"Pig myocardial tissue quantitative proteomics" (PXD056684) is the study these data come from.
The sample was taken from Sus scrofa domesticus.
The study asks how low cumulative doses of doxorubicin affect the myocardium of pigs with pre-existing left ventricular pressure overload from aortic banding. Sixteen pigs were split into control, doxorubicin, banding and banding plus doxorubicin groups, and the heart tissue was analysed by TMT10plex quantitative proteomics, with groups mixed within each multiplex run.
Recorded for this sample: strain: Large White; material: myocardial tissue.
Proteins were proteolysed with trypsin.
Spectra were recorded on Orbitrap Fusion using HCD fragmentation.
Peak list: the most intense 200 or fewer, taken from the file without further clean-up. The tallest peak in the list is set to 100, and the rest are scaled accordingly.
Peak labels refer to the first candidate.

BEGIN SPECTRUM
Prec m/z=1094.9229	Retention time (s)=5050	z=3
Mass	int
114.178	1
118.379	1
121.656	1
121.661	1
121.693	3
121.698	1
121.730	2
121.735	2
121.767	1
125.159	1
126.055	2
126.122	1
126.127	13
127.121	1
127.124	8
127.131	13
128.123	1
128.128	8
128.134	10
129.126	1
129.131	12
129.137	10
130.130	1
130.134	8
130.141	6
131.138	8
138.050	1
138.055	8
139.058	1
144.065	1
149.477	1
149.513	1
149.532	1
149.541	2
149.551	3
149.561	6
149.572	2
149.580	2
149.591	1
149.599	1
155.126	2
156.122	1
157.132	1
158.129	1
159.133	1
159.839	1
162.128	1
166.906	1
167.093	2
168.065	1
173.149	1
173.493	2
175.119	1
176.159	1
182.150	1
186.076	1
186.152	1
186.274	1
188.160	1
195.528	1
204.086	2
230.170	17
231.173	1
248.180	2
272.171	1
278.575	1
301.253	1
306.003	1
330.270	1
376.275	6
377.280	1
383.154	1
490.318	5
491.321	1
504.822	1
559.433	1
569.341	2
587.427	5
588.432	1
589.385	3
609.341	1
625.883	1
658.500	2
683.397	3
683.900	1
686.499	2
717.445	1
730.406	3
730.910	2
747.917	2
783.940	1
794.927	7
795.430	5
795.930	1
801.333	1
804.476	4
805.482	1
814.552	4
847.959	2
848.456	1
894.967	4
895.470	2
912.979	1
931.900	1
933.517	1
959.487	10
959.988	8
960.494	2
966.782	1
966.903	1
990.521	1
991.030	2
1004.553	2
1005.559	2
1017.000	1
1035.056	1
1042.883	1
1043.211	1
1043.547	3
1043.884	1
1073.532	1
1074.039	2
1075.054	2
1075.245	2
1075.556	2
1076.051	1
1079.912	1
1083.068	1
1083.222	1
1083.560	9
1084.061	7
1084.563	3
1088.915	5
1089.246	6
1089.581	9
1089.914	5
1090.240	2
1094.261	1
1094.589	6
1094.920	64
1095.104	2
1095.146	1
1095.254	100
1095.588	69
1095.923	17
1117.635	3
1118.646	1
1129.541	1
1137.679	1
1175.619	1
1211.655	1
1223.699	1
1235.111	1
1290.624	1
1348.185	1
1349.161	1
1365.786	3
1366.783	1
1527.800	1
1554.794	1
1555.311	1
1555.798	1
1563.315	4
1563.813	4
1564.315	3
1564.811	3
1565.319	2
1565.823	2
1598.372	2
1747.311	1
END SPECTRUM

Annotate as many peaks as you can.
376.275,y1
490.318,y2
589.385,y3
717.445,y4
804.476,y5
933.517,y6
1004.553,y7
1117.635,y8
730.406,y11(2+)
794.927,y12(2+)
894.967,y14(2+)
959.487,y15(2+)
1017.000,y16(2+)
1235.111,y19(2+)
587.427,b1
686.499,b2
814.552,b3
504.822,b4(2+)
1137.679,b5
569.341,b5(2+)
625.883,b6(2+)
1365.786,b7
683.397,b7(2+)
747.917,b8(2+)
847.959,b10(2+)
990.521,b12(2+)
1083.560,b14(2+)
1175.619,b16(2+)
1129.541,y18-NH3(2+)
1290.624,y20-NH3(2+)
1075.054,b14-NH3(2+)
559.433,a1
658.500,a2
1088.915,parent-H2O(3+)
1094.920,parent(3+)
230.170,intact tag
126.122,reporter
126.127,reporter
127.121,reporter
127.124,reporter
127.131,reporter
128.123,reporter
128.128,reporter
128.134,reporter
129.126,reporter
129.131,reporter
129.137,reporter
130.130,reporter
130.134,reporter
130.141,reporter
131.138,reporter
231.173,intact tag isotope
377.280,y1 isotope
491.321,y2 isotope
588.432,b1 isotope
683.900,b7(2+) isotope
730.910,y11(2+) isotope
795.430,y12(2+) isotope
795.930,y12(2+) 2nd isotope
805.482,y5 isotope
848.456,b10(2+) isotope
895.470,y14(2+) isotope
959.988,y15(2+) isotope
960.494,y15(2+) 2nd isotope
991.030,b12(2+) isotope
1005.559,y7 isotope
1075.556,b14-NH3(2+) isotope
1076.051,b14-NH3(2+) 2nd isotope
1084.061,b14(2+) isotope
1084.563,b14(2+) 2nd isotope
1089.246,parent-H2O(3+) isotope
1089.581,parent-H2O(3+) 2nd isotope
1089.914,parent-H2O(3+) 3rd isotope
1095.254,parent(3+) isotope
1095.588,parent(3+) 2nd isotope
1095.923,parent(3+) 3rd isotope
1118.646,y8 isotope
1366.783,b7 isotope

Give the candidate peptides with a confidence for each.
[TMT6plex]-K[TMT6plex]VQH[Carbamidomethyl]ELDEAEERADIAESQVNK[TMT6plex]
Estimated confidence: fairly high, 90%

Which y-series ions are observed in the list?
y1, y2, y3, y4, y5, y6, y7, y8, y11, y12, y14, y15, y16 and y19.

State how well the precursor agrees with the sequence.
The m/z calculates to 1094.9226, so the error is +0.3 ppm.

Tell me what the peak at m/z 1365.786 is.
At m/z 1365.786 the ion is b7, which denotes the first 7 residues (KVQHELD), charge 1+.